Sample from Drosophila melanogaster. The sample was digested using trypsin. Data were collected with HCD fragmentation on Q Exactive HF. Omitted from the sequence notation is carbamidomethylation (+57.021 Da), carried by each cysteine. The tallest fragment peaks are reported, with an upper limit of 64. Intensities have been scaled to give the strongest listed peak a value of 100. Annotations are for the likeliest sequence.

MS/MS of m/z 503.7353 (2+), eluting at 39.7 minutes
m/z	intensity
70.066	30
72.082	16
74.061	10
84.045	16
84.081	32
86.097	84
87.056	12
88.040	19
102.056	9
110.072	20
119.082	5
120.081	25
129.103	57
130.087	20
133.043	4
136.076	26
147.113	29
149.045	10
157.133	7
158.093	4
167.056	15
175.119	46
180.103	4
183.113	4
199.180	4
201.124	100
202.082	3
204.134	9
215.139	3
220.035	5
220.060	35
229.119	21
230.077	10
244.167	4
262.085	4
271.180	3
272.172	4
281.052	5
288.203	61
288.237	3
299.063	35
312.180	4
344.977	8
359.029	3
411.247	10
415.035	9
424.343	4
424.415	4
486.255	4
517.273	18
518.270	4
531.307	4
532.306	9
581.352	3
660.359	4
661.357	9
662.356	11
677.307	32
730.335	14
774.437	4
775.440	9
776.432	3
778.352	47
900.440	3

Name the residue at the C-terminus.
Arginine, i.e. R.

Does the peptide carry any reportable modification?
No reportable modification.

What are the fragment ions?
175.119 (y1) | 288.203 (y2) | 517.273 (y4) | 677.307 (y5) | 778.352 (y6) | 229.119 (b2) | 158.093 (y1-NH3) | 271.180 (y2-NH3) | 88.040 (a1) | 201.124 (a2) | 202.082 (internal ND-CO) | 215.139 (internal LT) | 230.077 (internal ND) | 262.085 (internal TC) | 74.061 (imm(T)) | 86.097 (imm(L/I)) | 87.056 (imm(N)) | 133.043 (imm(C(cam)))

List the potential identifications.
DLTCNDLR
Certainty: 99%

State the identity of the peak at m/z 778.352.
The peak at m/z 778.352 belongs to y6, i.e. the last 6 residues (TCNDLR), charge 1+.

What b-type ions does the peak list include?
b2.

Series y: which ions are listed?
y1, y2, y4, y5 and y6.